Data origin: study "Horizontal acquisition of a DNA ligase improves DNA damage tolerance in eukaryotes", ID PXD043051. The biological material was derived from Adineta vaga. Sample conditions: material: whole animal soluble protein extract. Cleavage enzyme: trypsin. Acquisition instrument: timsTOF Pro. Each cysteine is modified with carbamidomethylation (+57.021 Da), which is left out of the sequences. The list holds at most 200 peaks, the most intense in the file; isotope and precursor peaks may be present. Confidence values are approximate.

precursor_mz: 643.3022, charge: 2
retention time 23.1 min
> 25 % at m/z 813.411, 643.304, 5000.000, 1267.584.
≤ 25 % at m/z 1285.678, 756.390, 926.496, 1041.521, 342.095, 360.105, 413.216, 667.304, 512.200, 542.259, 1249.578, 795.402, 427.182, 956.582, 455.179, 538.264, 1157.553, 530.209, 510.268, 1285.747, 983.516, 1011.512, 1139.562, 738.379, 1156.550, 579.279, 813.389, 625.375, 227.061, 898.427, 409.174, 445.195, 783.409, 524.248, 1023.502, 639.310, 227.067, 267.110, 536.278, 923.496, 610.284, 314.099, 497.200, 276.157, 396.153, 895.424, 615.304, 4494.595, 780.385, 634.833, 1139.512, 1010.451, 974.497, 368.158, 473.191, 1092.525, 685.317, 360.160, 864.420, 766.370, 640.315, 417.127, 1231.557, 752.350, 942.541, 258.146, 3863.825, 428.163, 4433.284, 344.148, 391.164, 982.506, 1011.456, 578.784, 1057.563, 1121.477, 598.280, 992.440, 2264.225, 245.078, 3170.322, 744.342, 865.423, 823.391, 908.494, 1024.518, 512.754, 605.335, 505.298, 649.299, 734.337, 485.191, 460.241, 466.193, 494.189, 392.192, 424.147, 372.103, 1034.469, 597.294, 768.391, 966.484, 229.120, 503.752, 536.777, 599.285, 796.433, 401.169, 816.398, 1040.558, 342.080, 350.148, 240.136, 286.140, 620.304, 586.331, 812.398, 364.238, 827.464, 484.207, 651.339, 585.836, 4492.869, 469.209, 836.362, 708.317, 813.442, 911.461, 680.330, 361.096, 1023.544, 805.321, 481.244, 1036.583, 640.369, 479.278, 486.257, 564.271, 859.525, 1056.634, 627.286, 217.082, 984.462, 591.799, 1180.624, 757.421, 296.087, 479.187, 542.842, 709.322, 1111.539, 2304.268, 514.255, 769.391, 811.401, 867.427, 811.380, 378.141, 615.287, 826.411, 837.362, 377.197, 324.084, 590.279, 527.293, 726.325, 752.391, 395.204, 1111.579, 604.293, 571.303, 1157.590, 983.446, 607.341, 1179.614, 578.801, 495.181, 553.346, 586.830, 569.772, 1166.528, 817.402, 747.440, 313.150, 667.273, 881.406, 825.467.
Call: EDDLGLTEHEK [0.99]
Modifications: none | Molecular formula: C53H84N14O23 | Bonds covered: 8 of 10 | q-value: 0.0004 | Stretches of unproven order: L6-T7, E10-K11
Ions assigned: 217.082 a2, 227.067 b2-H2O, 229.120 internal DL, 245.078 b2, 258.146 y2-H2O, 267.110 internal EH, 276.157 y2, 286.140 internal DLG, 313.150 y5-H2O++, 342.095 b3-H2O, 344.148 internal DDL, 350.148 internal TEH-H2O, 360.105 b3, 368.158 internal TEH, 378.141 internal EHE-H2O, 395.204 y3-H2O, 396.153 internal EHE, 401.169 internal DDLG, 413.216 y3, 445.195 a4, 455.179 b4-H2O, 473.191 b4, 481.244 internal LTEH, 497.200 internal TEHE, 512.200 b5-H2O, 512.754 y9-NH3++, 524.248 y4-H2O, 530.209 b5, 542.259 y4, 569.772 y10-H2O++, 578.784 y10++, 643.304 prec++, 726.325 b7-H2O, 738.379 y6-H2O, 744.342 b7, 756.390 y6, 795.402 y7-H2O, 813.411 y7, 908.494 y8-H2O, 926.496 y8, 992.440 b9-H2O, 1010.451 b9, 1011.456 b9 M+1, 1023.502 y9-H2O, 1041.521 y9, 1121.477 b10-H2O, 1139.512 y10-NH3, 1156.550 y10